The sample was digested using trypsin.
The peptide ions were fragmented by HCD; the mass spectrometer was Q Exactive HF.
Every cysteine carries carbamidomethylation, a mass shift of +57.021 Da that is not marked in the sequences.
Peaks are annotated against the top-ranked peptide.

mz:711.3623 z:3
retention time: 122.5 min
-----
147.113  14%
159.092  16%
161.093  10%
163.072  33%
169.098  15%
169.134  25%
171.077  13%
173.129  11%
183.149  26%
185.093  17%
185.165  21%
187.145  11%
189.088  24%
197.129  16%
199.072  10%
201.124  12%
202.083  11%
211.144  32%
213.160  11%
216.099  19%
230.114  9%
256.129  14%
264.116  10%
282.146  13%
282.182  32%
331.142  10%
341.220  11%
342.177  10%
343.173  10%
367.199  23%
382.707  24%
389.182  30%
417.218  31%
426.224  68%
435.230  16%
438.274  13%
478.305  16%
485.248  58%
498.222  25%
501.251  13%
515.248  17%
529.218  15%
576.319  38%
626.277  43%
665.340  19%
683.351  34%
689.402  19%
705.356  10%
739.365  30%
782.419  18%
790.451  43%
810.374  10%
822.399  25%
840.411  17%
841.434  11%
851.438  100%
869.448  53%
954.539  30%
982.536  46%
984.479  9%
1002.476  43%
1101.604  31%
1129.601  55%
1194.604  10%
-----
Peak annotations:
147.113 y1 +K
576.319 y5
689.402 y6 +L
790.451 y7 +T
211.144 b2 +PL
282.182 b3 +A
478.305 b5 +PV
739.365 y15-17^2
183.149 a2
705.356 precursor-18^3
Shortlist:
1) PLAPVCGDTTGSSVTLGCLVK 90%
Chemical formula: C90H154N24O31S2
Theoretical neutral mass: 2131.0653 Da
Mass error: -0.1 ppm
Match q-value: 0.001
Measured neutral mass: 2131.065 Da
Order taken from the database: P1-L2, P4-V5, C6-V14, G17-V20